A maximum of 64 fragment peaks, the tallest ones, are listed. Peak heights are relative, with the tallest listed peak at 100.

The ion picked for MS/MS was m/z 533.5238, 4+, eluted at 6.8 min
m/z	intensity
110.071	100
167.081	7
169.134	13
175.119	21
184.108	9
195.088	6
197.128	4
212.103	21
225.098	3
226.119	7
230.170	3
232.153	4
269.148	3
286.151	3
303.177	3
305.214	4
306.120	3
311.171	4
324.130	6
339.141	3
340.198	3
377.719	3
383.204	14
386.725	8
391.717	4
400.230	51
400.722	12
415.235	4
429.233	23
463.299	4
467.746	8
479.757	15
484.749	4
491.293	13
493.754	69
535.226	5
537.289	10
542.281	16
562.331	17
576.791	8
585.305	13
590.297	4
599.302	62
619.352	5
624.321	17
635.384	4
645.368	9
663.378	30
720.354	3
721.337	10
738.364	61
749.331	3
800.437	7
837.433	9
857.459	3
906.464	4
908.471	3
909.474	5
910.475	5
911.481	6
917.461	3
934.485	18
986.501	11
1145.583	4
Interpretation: (+304.21)-WATHGEPNPVNSHPQR
Confidence: 99%
Also possible: n/a
Mods: a TMTpro tag on the N-terminus
Monoisotopic mass: 2130.0680 Da
Backbone bonds with an ion: 15 of 15
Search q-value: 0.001
From protein: Glutamine--fructose-6-phosphate aminotransferase [isomerizing] 1 (Gfpt1, P47856)
Protein positions: 96-111
Neutral mass: 2130.066 Da
Marked peaks: 110.071: immonium H, 169.134: int PV-CO, 175.119: y1, 184.108: int PN-CO, 195.088: int HG, 197.128: int PV, 212.103: int PN, 225.098: int SH, 226.119: int PQ, 269.148: y4++, 286.151: y2-NH3, 303.177: y2, 305.214: tag ion, 306.120: int HGE-H2O, 311.171: int NPV, 324.130: int HGE, 339.141: int NSH, 383.204: y3-NH3, 391.717: b4-H2O++, 400.230: y3, 400.722: b4++, 429.233: b5++, 463.299: a1, 467.746: y8++, 484.749: b6-H2O++, 491.293: b1, 493.754: b6++, 537.289: y4, 542.281: b7++, 562.331: b2, 590.297: b8-H2O++, 599.302: b8++, 624.321: y5, 635.384: a3, 645.368: b3-H2O, 663.378: b3, 720.354: y6-H2O, 721.337: y6-NH3, 738.364: y6, 800.437: b4, 837.433: y7, 857.459: b5, 917.461: y8-NH3, 934.485: y8, 986.501: b6, 1145.583: y10

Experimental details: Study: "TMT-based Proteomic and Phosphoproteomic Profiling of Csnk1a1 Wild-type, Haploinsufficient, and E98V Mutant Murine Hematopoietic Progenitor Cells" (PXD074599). The sample is from Mus musculus. Experimental condition: material: hematopoietic progenitor cells; extract: total proteome; mixed genotypes: Csnk1a1 wild type, heterozygous floxed, haploinsufficient, E98V mutant; fraction: 28. Proteolysis: trypsin. Acquisition: HCD on Orbitrap Exploris 480.